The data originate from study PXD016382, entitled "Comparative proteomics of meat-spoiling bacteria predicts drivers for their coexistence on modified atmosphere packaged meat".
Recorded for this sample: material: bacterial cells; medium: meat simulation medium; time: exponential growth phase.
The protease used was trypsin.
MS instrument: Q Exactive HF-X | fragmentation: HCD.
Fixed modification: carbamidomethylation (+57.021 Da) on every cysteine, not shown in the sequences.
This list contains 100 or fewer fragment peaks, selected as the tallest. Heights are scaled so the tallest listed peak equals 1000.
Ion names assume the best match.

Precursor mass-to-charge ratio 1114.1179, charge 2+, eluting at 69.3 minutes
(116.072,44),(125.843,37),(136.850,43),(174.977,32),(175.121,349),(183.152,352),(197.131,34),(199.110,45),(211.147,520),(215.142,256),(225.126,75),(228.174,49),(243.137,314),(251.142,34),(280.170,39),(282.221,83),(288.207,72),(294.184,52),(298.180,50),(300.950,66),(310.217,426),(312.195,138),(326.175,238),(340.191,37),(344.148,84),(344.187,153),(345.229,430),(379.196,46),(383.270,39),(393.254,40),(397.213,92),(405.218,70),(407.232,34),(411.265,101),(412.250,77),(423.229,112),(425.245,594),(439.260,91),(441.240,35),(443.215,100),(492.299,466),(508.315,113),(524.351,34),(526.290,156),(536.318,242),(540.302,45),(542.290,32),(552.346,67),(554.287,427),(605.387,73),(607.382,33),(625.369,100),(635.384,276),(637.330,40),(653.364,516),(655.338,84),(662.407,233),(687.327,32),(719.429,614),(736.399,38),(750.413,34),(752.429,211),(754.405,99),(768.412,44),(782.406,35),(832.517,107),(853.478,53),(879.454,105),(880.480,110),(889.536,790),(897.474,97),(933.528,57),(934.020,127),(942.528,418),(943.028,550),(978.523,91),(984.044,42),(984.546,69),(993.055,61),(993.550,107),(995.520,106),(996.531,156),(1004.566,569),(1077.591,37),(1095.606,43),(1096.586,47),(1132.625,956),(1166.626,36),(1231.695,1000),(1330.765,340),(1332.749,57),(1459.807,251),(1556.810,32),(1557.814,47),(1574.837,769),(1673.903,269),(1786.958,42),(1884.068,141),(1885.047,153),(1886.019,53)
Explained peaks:
y1 175.12
internal PL-CO 183.15
internal TP 199.11
internal PL 211.15
a2 215.14
b2-H2O 225.13
b2 243.14
y2 288.21
internal LTP-H2O 294.18
internal PLV 310.22
internal LTP 312.20
b3-H2O 326.18
internal VDE 344.15
b3 344.19
y3 345.23
internal TPLV 411.27
b4-H2O 423.23
internal PLVD 425.25
b4 441.24
y4 492.30
b5-H2O 536.32
internal PLVDE 554.29
y5 605.39
b6-H2O 635.38
y6 662.41
y7 719.43
b7-H2O 750.41
y8 832.52
b8-H2O 879.45
y9 889.54
b8 897.47
y18-H2O++ 933.53
y18-NH3++ 934.02
y18++ 942.53
y18++ 13C 943.03
b9-H2O 978.52
y19-H2O++ 984.04
y19-NH3++ 984.55
y19++ 993.06
y19++ 13C 993.55
b9 996.53
y10 1004.57
b10-H2O 1077.59
b10 1095.61
y11 1132.63
y12 1231.70
y13 1330.77
y14 1459.81
y15-NH3 1557.81
y15 1574.84
y16 1673.90
Peptide call: ELTPLVDEVVQDGLGGIFGIR
P(correct): 50%
Competing matches: EITPLVDEVVQDGLGGIFGIR, probability 50%
The I/L forms fit the peaks equally well.